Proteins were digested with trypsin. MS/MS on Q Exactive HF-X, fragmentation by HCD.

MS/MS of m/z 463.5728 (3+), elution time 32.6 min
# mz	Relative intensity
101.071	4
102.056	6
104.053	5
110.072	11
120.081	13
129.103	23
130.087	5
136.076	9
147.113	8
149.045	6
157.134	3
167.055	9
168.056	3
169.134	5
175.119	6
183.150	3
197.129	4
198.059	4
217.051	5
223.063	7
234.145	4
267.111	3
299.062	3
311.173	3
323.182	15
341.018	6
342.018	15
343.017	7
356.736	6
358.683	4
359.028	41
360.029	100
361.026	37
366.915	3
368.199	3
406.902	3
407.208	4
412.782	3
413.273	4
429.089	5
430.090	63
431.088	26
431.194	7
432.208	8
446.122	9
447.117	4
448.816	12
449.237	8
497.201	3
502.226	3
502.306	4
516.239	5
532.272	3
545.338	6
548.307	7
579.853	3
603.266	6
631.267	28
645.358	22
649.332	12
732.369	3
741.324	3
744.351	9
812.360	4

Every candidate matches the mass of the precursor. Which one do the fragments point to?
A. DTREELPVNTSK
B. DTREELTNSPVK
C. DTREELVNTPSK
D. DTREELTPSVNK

The peptide is DTREELPVNTSK (A).

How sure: 0.99
Peak identities:
mz,ion
102.06,Imm-E
129.10,y1-18
130.09,y1-17
147.11,y1
234.15,y2
323.18,y6(2+)
432.21,y4-17
449.24,y4
502.23,b4
548.31,y5
631.27,b5
645.36,y6
744.35,b6